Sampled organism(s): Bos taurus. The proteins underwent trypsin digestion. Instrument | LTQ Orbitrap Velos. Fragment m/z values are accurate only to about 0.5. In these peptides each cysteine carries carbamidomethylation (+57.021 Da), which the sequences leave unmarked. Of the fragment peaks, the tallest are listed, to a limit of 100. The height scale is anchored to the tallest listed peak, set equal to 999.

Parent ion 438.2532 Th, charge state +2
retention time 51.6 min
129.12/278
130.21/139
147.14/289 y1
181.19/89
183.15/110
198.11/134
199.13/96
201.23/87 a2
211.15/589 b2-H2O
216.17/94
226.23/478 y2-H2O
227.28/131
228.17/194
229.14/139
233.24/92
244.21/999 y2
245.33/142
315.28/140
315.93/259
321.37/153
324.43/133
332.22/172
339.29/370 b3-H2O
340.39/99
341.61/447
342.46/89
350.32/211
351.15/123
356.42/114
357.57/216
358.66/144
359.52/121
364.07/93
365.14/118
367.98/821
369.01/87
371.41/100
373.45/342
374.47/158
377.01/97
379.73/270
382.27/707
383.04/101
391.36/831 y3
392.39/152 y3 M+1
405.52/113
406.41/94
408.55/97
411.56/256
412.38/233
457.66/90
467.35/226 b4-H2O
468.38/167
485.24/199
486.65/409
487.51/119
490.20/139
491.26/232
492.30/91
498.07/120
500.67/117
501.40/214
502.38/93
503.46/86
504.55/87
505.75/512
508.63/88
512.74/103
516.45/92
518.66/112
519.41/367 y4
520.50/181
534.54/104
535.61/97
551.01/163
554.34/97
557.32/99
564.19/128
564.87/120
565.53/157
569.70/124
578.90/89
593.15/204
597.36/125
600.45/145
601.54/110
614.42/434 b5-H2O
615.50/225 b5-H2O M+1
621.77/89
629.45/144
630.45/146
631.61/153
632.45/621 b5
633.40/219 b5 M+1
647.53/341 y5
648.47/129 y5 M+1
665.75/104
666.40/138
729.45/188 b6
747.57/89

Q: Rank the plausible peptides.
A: {"DIKQFPK": "98%"}

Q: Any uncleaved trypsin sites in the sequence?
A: The number of missed sites is 1: after K3.

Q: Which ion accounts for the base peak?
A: The annotation at m/z 244.21 is y2, which stands for the last 2 residues (PK), charge 1+.

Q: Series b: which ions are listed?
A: b5 and b6.